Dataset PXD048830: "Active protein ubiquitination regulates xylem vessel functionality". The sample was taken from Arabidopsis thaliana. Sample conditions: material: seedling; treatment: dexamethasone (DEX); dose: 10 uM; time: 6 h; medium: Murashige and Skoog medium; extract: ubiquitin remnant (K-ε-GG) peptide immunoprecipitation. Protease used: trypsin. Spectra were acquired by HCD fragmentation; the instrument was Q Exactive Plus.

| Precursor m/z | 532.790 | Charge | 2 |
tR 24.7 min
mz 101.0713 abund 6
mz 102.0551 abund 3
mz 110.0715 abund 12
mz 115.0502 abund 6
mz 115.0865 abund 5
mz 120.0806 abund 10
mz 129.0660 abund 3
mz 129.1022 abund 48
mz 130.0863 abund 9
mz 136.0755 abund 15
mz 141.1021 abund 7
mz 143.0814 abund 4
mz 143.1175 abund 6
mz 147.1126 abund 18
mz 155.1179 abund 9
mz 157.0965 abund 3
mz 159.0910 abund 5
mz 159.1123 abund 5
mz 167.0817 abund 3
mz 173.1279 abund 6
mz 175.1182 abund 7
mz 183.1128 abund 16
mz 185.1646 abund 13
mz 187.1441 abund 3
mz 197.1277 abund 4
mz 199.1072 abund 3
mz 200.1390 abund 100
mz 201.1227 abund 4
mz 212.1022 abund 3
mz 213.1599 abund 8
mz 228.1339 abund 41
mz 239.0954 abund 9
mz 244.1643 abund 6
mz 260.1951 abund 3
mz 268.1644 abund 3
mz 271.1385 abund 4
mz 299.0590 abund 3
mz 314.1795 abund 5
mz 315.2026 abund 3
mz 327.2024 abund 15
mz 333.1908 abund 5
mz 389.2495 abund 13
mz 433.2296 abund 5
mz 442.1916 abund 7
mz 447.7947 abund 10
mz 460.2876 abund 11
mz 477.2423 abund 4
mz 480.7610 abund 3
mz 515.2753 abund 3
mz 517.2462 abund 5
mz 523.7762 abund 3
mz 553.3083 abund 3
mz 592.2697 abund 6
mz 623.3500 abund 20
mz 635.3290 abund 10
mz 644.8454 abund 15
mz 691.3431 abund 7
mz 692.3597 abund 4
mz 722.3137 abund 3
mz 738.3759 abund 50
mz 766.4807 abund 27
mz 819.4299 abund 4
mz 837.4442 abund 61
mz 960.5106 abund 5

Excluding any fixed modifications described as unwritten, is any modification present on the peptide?
Yes. To be listed: a diglycine remnant of ubiquitin on K7.

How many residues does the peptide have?
It contains 8 residues.

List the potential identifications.
NLVDYAK[GG]K (99%)

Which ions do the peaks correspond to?
147.1126 is y1, 389.2495 is y2, 460.2876 is y3, 623.3500 is y4, 738.3759 is y5, 837.4442 is y6, 228.1339 is b2, 327.2024 is b3, 129.1022 is y1-H2O, 130.0863 is y1-NH3, 819.4299 is y6-H2O, 200.1390 is a2, 185.1646 is internal LV-CO, 213.1599 is internal LV, 314.1795 is internal AK[GG], 477.2423 is internal YAK[GG], 592.2697 is internal DYAK[GG], 136.0755 is Y immonium

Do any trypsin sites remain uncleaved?
Count: 0.

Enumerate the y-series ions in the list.
y1, y2, y3, y4, y5 and y6.

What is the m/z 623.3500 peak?
The ion observed at m/z 623.3500 is y4. It represents the last 4 residues (YAKK), charge 1+.